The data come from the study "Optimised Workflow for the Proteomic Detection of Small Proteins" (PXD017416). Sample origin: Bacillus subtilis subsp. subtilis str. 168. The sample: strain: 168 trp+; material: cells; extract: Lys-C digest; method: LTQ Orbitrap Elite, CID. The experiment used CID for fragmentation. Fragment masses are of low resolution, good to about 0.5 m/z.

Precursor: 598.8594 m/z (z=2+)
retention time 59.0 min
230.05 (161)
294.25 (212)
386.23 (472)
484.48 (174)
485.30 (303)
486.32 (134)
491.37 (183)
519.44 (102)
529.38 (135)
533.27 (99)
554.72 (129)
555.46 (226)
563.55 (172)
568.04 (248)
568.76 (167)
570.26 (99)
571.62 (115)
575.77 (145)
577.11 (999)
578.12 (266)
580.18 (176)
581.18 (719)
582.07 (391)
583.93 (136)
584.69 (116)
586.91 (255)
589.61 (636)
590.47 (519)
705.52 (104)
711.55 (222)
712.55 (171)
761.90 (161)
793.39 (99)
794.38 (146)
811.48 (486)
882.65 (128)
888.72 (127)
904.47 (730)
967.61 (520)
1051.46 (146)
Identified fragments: 589.61 (precursor-H2O 2+), 967.61 (b8), 811.48 (b7), 386.23 (y3), 485.30 (y4), 555.46 (y9 2+), 711.55 (y6), 491.37 (y8 2+), 484.48 (b8 2+), 230.05 (y2), 486.32 (b4), 882.65 (y7)
Sequence: SQVK[Carbamyl]ILVRPN (85%); else [Carbamyl]-SQVKILVRPN (5%)
Modified residues: carbamylation on K4; Formula: C52H93N17O15; Calculated monoisotopic mass: 1195.7037 Da; Mass error: +0.5 ppm; Cleavages seen: 7 of 9; Protein: (R,R)-butanediol dehydrogenase (bdhA, O34788); Neutral mass: 1195.704 Da; Order not shown by the fragments: P9-N10